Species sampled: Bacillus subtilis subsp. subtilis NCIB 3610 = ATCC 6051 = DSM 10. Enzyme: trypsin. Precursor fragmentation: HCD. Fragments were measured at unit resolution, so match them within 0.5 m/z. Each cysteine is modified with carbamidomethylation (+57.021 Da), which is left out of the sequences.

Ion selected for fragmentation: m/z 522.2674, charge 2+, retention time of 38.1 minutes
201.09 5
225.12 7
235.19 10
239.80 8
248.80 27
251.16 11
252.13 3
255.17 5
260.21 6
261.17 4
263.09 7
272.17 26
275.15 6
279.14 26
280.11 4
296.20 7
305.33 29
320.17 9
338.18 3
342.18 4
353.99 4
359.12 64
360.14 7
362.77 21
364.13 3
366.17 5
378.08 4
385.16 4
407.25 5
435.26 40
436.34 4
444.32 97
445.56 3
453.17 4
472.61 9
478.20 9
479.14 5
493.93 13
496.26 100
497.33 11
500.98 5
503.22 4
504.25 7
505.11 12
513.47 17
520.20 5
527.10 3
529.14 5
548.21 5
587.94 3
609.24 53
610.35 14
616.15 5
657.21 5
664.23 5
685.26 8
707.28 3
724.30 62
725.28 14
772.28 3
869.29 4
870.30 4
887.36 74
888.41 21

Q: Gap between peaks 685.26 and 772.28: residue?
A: Here the gap is 87.02, a match for serine (S) with its residue mass of 87.03.

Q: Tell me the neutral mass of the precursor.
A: Using (m/z − 1.00728) × 2, the mass is 1042.520 Da.

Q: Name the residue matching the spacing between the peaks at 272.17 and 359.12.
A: The distance between the peaks is 86.95, which fits the residue mass of serine (S), 87.03.

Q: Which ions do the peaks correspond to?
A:
272.17,y2
359.12,y3
496.26,y4
248.80,y4^2+
609.24,y5
305.33,y5^2+
724.30,y6
362.77,y6^2+
887.36,y7
444.32,y7^2+
493.93,y8^2+
320.17,b3
548.21,b5
685.26,b6
772.28,b7
255.17,y2-NH3
342.18,y3-NH3
478.20,y4-H2O
707.28,y6-NH3
870.30,y7-NH3
520.20,a5
513.47,prec-H2O^2+
360.14,y3 M+1
497.33,y4 M+1
610.35,y5 M+1
725.28,y6 M+1
888.41,y7 M+1

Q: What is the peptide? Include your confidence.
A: GVYDIHSPR (very strong, 99%)

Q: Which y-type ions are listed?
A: y2, y3, y4, y5, y6, y7 and y8.